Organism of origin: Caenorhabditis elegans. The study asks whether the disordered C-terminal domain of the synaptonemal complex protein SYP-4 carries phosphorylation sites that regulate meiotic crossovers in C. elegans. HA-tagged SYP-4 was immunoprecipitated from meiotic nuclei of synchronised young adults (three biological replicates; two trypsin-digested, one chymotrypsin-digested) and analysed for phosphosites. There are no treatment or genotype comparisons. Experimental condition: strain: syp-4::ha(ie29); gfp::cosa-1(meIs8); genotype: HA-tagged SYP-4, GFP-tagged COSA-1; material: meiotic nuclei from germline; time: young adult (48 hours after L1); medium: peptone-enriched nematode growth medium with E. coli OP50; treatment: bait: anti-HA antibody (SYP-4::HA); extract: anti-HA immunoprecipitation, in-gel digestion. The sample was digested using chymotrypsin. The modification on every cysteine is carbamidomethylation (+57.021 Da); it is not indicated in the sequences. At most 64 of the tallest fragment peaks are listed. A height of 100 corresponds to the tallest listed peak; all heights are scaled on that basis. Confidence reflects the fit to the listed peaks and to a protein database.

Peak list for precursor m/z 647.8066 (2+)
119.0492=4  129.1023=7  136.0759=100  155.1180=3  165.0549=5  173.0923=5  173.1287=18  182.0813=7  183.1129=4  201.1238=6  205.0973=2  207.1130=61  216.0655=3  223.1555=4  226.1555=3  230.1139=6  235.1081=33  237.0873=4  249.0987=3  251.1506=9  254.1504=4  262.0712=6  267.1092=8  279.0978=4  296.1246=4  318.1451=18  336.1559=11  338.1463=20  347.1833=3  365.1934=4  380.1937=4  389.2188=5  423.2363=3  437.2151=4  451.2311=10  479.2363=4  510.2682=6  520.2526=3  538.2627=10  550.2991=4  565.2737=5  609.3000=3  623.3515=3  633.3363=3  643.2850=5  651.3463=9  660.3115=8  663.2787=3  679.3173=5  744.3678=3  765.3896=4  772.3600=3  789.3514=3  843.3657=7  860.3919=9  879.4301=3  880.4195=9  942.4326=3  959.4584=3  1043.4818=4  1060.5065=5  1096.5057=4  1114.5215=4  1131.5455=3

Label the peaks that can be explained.
136.0759 Imm-Y, 207.1130 a2+, 235.1081 b2+, 338.1463 internal AEH, 173.1287 internal TV-CO, 318.1451 b3-H2O+, 336.1559 b3+, 451.2311 internal AEHL, 860.3919 y7+, 251.1506 internal HL, 660.3115 y5+, 267.1092 internal EH, 182.0813 y1+, 843.3657 y7-NH3+, 201.1238 internal TV, 173.0923 internal AT, 1060.5065 y9+, 643.2850 y5-NH3+, 1043.4818 y9-NH3+, 1096.5057 b10-NH3+, 380.1937 internal EHL, 1114.5215 y10-NH3+, 437.2151 internal VAEH, 223.1555 internal HL-CO, 279.0978 y2-NH3+, 365.1934 internal HLN, 183.1129 internal TV-H2O, 479.2363 internal HLNN, 296.1246 y2+, 959.4584 y8+, 249.0987 internal EH-H2O, 772.3600 b7+, 942.4326 y8-NH3+, 1131.5455 y10+, 744.3678 a7+, 789.3514 y6+

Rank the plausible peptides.
YATVAEHLNNY
Reliability: firm
Alternatives: -

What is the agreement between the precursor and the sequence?
Against the calculated m/z of 647.8068, the error is -0.2 ppm.